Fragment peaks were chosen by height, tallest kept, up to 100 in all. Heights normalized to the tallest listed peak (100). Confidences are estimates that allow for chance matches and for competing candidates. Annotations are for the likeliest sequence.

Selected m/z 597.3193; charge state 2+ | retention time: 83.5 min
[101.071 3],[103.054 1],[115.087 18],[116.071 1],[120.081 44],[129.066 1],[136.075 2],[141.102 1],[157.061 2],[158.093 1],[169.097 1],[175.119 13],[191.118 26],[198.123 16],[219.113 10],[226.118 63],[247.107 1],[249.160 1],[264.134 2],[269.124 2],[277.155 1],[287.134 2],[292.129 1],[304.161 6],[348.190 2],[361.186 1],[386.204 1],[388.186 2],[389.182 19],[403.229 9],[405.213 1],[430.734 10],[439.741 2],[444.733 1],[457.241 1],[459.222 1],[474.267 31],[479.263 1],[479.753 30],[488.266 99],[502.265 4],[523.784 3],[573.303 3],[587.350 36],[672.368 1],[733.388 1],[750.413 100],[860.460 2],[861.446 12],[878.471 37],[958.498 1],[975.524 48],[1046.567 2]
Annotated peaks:
ion	m/z
y6	750.413
y8^2+	488.266
int(PQ)	226.118
y8	975.524
immonium F	120.081
y7	878.471
y5	587.350
y4	474.267
y8-NH3^2+	479.753
a2	191.118
int(PQY)	389.182
int(PQ-CO)	198.123
y1	175.119
y7-NH3	861.446
y7-H2O^2+	430.734
b2	219.113
y3	403.229
y2	304.161
int(PQYL)	502.265
immonium Q	101.071
int(PQYLA)	573.303
y9^2+	523.784
y2-NH3	287.134
immonium Y	136.075
int(YLA)	348.190
y7^2+	439.741
y9	1046.567
y7-H2O	860.460
int(QY-CO)	264.134
int(AP)	169.097
y3-NH3	386.204
y4-NH3	457.241
y1-NH3	158.093
int(PQYLAV)	672.368
y6-NH3	733.388
int(YL-CO)	249.160
y8-H2O^2+	479.263
int(YL)	277.155
int(QY)	292.129
int(QYL)	405.213
int(AP-CO)	141.102
y8-NH3	958.498
Peptide call: FAPQYLAVER
Posterior probability: 0.99
Close rivals: none
Calculated mass: 1192.6241 Da
Precursor mass error: -0.0 ppm
Cleavages seen: 9 of 9
From protein: 3-ketoacyl-CoA thiolase, mitochondrial (ACAA2, P42765)
Position in protein: 323-332
Species: Homo sapiens
Order not fixed by the main ion series: none

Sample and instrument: Origin (species): Homo sapiens. Sample details: method: Q Exactive, LC-MS/MS. Ions fragmented via HCD.